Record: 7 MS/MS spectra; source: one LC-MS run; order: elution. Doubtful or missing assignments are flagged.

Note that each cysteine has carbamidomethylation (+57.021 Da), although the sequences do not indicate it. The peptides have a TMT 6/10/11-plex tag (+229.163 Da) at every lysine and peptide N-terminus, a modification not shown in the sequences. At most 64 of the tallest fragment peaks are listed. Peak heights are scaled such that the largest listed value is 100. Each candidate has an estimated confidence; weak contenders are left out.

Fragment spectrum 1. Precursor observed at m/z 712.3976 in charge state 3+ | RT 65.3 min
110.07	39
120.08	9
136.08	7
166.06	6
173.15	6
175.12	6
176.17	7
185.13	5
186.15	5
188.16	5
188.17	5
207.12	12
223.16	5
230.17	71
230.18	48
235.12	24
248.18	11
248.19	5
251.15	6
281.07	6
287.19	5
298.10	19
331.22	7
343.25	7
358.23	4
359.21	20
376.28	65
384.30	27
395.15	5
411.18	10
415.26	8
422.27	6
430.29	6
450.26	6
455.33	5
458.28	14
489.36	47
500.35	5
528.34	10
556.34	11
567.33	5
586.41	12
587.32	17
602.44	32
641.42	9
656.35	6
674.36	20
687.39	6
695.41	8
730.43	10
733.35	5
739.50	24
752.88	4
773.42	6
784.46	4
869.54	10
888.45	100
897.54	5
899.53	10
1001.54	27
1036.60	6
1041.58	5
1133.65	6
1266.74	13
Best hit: EVESVDLPHCHLIK selected as M+1, 99%
Matched intensity: 66%; Cleavages seen: 13 of 13; Residues the ladder does not order: none
Fragment annotation:
- b6+, 888.45
- tag ion, 230.17
- y1+, 376.28
- y2+, 489.36
- H immonium, 110.07
- y3+, 602.44
- b7+, 1001.54
- y4+, 739.50
- internal-PH, 235.12
- b1+, 359.21
- b4+, 674.36
- internal-HC, 298.10
- b3+, 587.32
- b2+, 458.28
- internal-PH-CO, 207.12
- y5+, 899.53
- internal-CHL, 411.18
- a1+, 331.22
- a2+, 430.29
- y6+, 1036.60
- b5+, 773.42
- b4-H2O+, 656.35
- internal-HL, 251.15
- y7+, 1133.65
- internal-PHC, 395.15
- internal-HL-CO, 223.16
- y7++, 567.33

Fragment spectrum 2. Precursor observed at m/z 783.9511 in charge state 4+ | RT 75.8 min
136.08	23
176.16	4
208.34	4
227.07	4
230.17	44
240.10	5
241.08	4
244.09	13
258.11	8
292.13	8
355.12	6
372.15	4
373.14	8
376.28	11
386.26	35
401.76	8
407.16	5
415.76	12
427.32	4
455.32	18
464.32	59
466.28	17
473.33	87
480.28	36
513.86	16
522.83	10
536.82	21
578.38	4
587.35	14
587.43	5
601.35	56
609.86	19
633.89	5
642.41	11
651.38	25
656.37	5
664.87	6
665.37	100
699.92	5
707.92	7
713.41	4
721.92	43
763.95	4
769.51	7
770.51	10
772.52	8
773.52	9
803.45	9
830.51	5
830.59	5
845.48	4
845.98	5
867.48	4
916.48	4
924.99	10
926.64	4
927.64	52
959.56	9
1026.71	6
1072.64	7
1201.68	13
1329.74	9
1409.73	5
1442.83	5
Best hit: KNEELEQLYQDQEVPKPK selected as M+1, 99%
Matched intensity: 79%; Cleavages seen: 16 of 17; Residues the ladder does not order: N2-E3
Fragment annotation:
- b7++, 665.37
- y2+, 473.33
- y4++, 464.32
- b6++, 601.35
- y4+, 927.64
- tag ion, 230.17
- b8++, 721.92
- b4++, 480.28
- Y immonium, 136.08
- b5++, 536.82
- y2-H2O+, 455.32
- y5++, 513.86
- internal-NE, 244.09
- b6+, 1201.68
- b3++, 415.76
- y1+, 376.28
- y7++, 642.41
- b11++, 924.99
- b4+, 959.56
- b7+, 1329.74
- b9++, 803.45
- internal-EQ, 258.11
- internal-NEE, 373.14
- internal-YQ, 292.13
- b5+, 1072.64
- internal-NEE-H2O, 355.12
- y5+, 1026.71
- y10++ isotope, 845.98
- y7-NH3++, 633.89
- y8++, 699.92
- b8+, 1442.83
- y3+, 830.59
- b7-H2O++, 656.37
- internal-YQD, 407.16
- b3+, 830.51
- internal-EQ-H2O, 240.10
- b1+, 587.43
- y10++, 845.48
- b8-NH3++, 713.41
- y6++, 578.38
- y9++, 763.95
- b11-NH3++, 916.48
- internal-QDQ, 372.15
- b10++, 867.48

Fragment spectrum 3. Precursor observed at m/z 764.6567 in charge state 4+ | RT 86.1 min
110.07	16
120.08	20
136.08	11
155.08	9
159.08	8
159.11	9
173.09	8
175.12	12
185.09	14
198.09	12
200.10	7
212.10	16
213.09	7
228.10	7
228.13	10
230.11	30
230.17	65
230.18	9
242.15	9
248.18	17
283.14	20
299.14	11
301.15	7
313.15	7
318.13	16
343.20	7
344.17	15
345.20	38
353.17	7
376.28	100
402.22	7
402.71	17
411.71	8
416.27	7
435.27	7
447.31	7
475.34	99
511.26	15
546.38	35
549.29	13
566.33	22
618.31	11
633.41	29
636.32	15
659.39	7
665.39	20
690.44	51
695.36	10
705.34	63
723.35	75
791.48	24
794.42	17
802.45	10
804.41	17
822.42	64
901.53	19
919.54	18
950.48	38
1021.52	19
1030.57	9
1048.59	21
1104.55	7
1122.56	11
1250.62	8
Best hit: N(deam)GFSSVQATQLQTTQSVEGATGSAVK, 99%
Matched intensity: 78%; Cleavages seen: 18 of 25; Residues the ladder does not order: L11-V17, G19-A20
Fragment annotation:
- y1+, 376.28
- y2+, 475.34
- b5+, 723.35
- tag ion, 230.17
- b6+, 822.42
- b5-H2O+, 705.34
- y5+, 690.44
- b7+, 950.48
- b1+, 345.20
- y3+, 546.38
- internal-TQ, 230.11
- y4+, 633.41
- y6+, 791.48
- y9+, 1048.59
- F immonium, 120.08
- internal-QAT-H2O, 283.14
- b8+, 1021.52
- y8-H2O+, 901.53
- y8+, 919.54
- a6+, 794.42
- b6-H2O+, 804.41
- internal-TQ-H2O, 212.10
- b4+, 636.32
- b3+, 549.29
- b4-H2O+, 618.31
- b9+, 1122.56
- a5+, 695.36
- internal-VQ, 228.13
- internal-QL, 242.15
- y9-H2O+, 1030.57
- internal-AT-H2O, 155.08
- b10+, 1250.62
- internal-TG, 159.08
- internal-AT, 173.09
- b2+, 402.22
- b9-H2O+, 1104.55
- internal-QA, 200.10
- internal-TQL, 343.20
- internal-QAT, 301.15

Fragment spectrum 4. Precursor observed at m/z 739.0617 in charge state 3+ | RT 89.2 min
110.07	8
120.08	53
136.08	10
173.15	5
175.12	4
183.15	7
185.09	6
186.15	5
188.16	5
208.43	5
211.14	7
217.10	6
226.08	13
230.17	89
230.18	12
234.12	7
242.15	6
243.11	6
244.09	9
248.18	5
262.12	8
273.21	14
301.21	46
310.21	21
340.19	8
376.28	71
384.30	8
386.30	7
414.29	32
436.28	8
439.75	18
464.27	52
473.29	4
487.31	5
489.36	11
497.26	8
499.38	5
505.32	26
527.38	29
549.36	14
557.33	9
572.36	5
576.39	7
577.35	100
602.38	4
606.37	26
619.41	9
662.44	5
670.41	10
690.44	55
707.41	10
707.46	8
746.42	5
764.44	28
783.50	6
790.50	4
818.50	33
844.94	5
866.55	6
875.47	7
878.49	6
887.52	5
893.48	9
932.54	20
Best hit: AYLLQNFNEEGTTEK, 99%
Matched intensity: 71%; Cleavages seen: 12 of 14; Residues the ladder does not order: F7-E9
Fragment annotation:
- b3+, 577.35
- tag ion, 230.17
- y1+, 376.28
- b4+, 690.44
- F immonium, 120.08
- b2+, 464.27
- b1+, 301.21
- b5+, 818.50
- y5+, 764.44
- y3+, 606.37
- y2+, 505.32
- b6+, 932.54
- a1+, 273.21
- a3+, 549.36
- internal-NE-H2O, 226.08
- Y immonium, 136.08
- y4+, 707.41
- internal-NE, 244.09
- y6+, 893.48
- internal-NF, 262.12
- a2+, 436.28
- internal-NF-CO, 234.12
- y6-H2O+, 875.47
- internal-QN, 243.11
- internal-LQ, 242.15
- y5-H2O+, 746.42
- y2-H2O+, 487.31
- a4+, 662.44
- a5+, 790.50

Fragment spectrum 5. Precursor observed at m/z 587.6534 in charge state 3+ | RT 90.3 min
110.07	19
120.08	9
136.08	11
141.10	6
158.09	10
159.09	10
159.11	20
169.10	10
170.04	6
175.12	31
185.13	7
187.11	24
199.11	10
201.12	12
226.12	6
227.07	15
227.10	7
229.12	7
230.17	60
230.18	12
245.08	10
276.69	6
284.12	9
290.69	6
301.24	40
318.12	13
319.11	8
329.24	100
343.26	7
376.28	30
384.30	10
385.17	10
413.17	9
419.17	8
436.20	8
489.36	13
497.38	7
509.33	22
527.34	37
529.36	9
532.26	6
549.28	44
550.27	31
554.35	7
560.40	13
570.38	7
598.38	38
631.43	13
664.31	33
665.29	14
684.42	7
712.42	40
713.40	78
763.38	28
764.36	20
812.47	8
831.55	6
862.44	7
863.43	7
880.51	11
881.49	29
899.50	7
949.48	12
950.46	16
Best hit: VPTAN(deam)VSVVDLTCR, 95%
Matched intensity: 63%; Cleavages seen: 11 of 13; Residues the ladder does not order: P2-T3, T12-C13
Fragment annotation:
- b1+, 329.24
- b5+, 713.40
- tag ion, 230.17
- y4+, 549.28
- a1+, 301.24
- b4+, 598.38
- b3+, 527.34
- y5+, 664.31
- y1+, 175.12
- b7-H2O+, 881.49
- y6+, 763.38
- internal-VS, 187.11
- b3-H2O+, 509.33
- internal-VS-CO, 159.11
- y2-NH3+, 318.12
- internal-DL-CO, 201.12
- y8+, 949.48
- internal-VS-H2O, 169.10
- internal-PTAN(deam), 385.17
- y1-NH3+, 158.09
- internal-PT, 199.11
- y3+, 436.20
- b6+, 812.47
- y3-NH3+, 419.17
- a4+, 570.38
- internal-DL, 229.12
- y7+, 862.44
- b7+, 899.50
- y4-NH3+, 532.26

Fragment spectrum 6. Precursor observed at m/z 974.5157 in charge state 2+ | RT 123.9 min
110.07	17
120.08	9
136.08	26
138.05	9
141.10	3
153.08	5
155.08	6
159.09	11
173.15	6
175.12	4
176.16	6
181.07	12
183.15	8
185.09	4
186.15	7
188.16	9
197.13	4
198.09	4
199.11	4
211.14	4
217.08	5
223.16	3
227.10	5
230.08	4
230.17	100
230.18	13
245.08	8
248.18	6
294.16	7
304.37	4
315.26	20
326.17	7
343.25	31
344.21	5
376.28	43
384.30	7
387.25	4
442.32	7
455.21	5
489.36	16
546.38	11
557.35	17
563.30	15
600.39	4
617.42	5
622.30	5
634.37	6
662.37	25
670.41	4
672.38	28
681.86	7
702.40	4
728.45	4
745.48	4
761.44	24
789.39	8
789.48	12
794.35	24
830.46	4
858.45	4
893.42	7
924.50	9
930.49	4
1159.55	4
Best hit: IVDDWAN(deam)DGWGLK, 70%
Fragment annotation:
- tag ion, 230.17
- y1+, 376.28
- b1+, 343.25
- b4+, 672.38
- a1+, 315.26
- b3+, 557.35
- y2+, 489.36
- y5+, 789.48
- W immonium, 159.09
- y3+, 546.38
- b2+, 442.32
- b5+, 858.45
- b8+, 1159.55
- a5+, 830.46

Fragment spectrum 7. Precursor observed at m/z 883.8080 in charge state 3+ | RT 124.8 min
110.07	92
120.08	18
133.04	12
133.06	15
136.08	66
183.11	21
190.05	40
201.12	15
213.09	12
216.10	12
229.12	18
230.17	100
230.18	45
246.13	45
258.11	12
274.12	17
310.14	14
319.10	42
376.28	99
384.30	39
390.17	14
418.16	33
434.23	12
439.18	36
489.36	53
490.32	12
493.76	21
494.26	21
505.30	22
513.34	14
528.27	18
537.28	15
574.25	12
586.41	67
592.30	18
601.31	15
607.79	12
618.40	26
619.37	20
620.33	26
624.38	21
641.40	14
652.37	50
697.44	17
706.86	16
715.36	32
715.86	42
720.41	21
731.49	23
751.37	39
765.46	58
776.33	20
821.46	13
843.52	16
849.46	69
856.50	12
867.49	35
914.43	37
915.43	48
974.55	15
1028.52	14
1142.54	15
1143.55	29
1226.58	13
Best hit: LFETEHSQLDVMEQLELK selected as M+2, 98%
Matched intensity: 39%; Cleavages seen: 12 of 17; Residues the ladder does not order: L1-F2, L9-D10, V11-Q14
Fragment annotation:
- tag ion, 230.17
- y1+, 376.28
- H immonium, 110.07
- b5+, 849.46
- y2+, 489.36
- b10++ isotope, 715.86
- b10++, 715.36
- y3+, 618.40
- y4+, 731.49
- b4+, 720.41
- b6++ isotope, 494.26
- b6++, 493.76
- b3+, 619.37
- F immonium, 120.08
- b7-H2O++, 528.27
- b8-H2O++, 592.30
- b7++, 537.28
- b8++, 601.31
- a5+, 821.46
- b2+, 490.32

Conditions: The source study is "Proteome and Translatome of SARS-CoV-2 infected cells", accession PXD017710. The sample was taken from Homo sapiens. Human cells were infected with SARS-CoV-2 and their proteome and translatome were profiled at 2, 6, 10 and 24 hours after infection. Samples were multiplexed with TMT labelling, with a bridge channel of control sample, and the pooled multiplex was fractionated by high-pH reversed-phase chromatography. Sample conditions: run type: fraction series; material: cells; fraction: 4. The sample was digested using trypsin. Which instrument and fragmentation? Q Exactive HF and HCD.